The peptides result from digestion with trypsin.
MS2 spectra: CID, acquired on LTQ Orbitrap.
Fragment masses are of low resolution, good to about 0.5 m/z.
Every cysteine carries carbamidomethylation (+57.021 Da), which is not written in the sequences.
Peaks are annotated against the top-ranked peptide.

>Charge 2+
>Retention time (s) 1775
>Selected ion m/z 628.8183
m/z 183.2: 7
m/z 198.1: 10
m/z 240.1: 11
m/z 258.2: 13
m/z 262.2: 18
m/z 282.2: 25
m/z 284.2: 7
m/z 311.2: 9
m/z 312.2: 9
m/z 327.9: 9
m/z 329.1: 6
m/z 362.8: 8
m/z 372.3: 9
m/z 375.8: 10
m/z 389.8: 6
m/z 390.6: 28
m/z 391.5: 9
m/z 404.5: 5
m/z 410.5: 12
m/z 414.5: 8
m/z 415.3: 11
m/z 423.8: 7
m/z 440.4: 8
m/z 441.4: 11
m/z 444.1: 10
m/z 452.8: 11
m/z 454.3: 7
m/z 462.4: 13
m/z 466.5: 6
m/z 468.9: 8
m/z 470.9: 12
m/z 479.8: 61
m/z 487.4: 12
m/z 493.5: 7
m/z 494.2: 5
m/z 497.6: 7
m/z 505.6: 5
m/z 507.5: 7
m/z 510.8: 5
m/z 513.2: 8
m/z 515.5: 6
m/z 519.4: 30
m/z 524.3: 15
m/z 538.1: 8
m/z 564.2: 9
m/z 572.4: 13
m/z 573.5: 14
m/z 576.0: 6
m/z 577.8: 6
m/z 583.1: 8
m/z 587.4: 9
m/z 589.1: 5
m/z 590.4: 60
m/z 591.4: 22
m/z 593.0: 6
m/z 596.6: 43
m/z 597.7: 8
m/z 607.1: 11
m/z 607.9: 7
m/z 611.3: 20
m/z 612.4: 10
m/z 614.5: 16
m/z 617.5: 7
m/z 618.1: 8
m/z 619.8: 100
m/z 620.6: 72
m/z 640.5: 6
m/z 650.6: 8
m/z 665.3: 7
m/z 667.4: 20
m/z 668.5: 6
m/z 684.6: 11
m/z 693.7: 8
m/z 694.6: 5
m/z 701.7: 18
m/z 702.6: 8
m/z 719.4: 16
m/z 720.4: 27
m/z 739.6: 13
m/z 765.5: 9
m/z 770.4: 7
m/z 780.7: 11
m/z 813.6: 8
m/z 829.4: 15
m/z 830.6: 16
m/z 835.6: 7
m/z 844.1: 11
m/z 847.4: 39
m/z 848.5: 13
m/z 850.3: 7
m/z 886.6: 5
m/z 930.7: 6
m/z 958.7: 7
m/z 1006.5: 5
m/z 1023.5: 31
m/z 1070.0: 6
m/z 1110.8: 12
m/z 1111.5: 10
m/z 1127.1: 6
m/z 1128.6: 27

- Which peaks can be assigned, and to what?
  - 619.8: precursor-H2O 2+
- 590.4: y5
- 847.4: y7
- 1023.5: b9
- 519.4: y4
- 390.6: y3
- 720.4: b7-H2O
- 1128.6: y10-NH3
- 282.2: b3
- 591.4: y5 M+1
- 667.4: b6
- 719.4: y6
- 573.5: y10 2+ or y5-NH3
- 572.4: y5-H2O
- 848.5: y7 M+1
- 410.5: b4
- 372.3: y3-H2O
- 391.5: y3 M+1
- 183.2: a2
- 850.3: b8-NH3
- 668.5: b6 M+1
- 1006.5: b9-NH3

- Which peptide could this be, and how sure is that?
  (-17.03)-QVAQQEAERSK, 0.99

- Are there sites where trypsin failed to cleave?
  1, located after R9.

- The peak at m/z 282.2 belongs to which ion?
  At m/z 282.2: b3, corresponding to the first 3 residues (QVA), charge 1+.

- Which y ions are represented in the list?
  y3, y4, y5, y6 and y7.